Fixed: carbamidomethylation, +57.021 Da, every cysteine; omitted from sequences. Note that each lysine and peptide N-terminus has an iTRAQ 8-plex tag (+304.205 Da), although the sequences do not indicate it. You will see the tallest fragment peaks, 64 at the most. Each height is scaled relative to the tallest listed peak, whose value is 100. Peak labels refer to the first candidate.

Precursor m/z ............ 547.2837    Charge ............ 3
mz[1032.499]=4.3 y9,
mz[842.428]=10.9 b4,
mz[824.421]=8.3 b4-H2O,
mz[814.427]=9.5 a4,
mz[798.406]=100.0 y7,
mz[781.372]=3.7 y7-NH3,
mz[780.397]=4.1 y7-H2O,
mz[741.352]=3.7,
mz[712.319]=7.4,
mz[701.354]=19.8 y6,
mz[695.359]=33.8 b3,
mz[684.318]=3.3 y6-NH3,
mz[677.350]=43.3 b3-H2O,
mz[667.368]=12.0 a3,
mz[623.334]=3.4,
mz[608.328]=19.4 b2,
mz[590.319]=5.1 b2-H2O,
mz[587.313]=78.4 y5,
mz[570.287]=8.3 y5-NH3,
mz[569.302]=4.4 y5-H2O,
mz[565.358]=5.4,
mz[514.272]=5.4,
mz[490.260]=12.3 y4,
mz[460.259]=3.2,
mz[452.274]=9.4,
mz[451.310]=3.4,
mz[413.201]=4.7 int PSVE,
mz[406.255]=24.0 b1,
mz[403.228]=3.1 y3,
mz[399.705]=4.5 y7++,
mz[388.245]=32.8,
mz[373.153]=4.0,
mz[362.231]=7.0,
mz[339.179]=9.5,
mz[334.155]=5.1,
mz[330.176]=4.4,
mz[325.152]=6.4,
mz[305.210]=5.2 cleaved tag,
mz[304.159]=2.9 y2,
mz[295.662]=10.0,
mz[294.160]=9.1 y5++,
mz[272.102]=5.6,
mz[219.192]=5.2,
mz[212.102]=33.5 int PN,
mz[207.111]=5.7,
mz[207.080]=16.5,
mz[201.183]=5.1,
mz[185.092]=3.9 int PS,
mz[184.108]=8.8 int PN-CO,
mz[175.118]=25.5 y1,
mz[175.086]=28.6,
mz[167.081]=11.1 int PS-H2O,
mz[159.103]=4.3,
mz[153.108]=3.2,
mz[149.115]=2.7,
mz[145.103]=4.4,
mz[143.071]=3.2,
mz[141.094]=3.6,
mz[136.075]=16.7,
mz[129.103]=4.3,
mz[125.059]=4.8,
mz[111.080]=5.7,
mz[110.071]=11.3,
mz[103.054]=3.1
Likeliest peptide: TW(ox)SFPNPSVER - 0.99
Calculated monoisotopic mass: 1638.8309 Da
Error: -1.0 ppm
Backbone bonds with an ion: 10 of 10
Precursor neutral mass: 1638.829 Da
Residues whose order the peaks leave open: none

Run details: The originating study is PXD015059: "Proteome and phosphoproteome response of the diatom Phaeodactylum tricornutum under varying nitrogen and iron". The analysed material came from Phaeodactylum tricornutum. Experimental condition: material: cells; fraction: fraction 2. The mass spectrometer was LTQ Orbitrap Velos.